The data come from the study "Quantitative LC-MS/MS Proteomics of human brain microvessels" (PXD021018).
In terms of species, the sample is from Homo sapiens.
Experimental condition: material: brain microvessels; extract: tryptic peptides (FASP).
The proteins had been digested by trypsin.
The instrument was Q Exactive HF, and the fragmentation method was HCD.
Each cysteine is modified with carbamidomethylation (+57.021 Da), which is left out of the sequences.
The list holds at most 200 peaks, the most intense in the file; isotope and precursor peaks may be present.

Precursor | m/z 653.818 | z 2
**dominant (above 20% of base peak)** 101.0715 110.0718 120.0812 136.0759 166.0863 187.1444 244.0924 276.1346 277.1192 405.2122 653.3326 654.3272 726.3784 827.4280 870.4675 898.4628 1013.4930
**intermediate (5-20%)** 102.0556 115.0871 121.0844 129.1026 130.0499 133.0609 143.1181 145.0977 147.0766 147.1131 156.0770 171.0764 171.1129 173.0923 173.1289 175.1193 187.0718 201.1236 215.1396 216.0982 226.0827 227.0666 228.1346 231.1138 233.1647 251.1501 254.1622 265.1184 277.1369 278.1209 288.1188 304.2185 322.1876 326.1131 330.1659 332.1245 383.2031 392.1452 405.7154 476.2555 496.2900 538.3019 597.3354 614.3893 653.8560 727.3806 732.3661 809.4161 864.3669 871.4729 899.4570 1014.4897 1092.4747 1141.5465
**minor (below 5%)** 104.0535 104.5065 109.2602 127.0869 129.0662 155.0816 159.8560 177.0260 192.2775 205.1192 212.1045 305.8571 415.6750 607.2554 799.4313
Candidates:
#1 RPELTETADQF 0.99
Mods: none
Formula: C56H87N15O21
Calculated mass: 1305.6201 Da
Matched intensity: 60%
Source protein: Laminin subunit alpha-4 (LAMA4, Q16363)
Species: Homo sapiens
Assigned peaks: 101.0715: imm(Q), 102.0556: imm(E), 120.0812: imm(F), 121.0844: imm(F) M+1, 145.0977: internal-TA-CO, 155.0816: internal-TA-H2O, 166.0863: y1, 173.0923: internal-TA, 187.0718: internal-AD, 187.1444: internal-LT-CO, 215.1396: internal-LT, 216.0982: internal-DQ-CO, 244.0924: internal-DQ, 254.1622: b2, 276.1346: y2-H2O, 277.1192: y2-NH3, 277.1369: y2-H2O M+1, 278.1209: y2-NH3 M+1, 288.1188: internal-TAD, 383.2031: b3, 392.1452: y3-NH3, 405.2122: b7-H2O++, 405.7154: b7-H2O++ M+1, 496.2900: b4, 597.3354: b5, 726.3784: b6, 727.3806: b6 M+1, 799.4313: a7, 809.4161: b7-H2O, 827.4280: b7, 870.4675: a8, 871.4729: a8 M+1, 898.4628: b8, 1013.4930: b9, 1014.4897: b9 M+1, 1141.5465: b10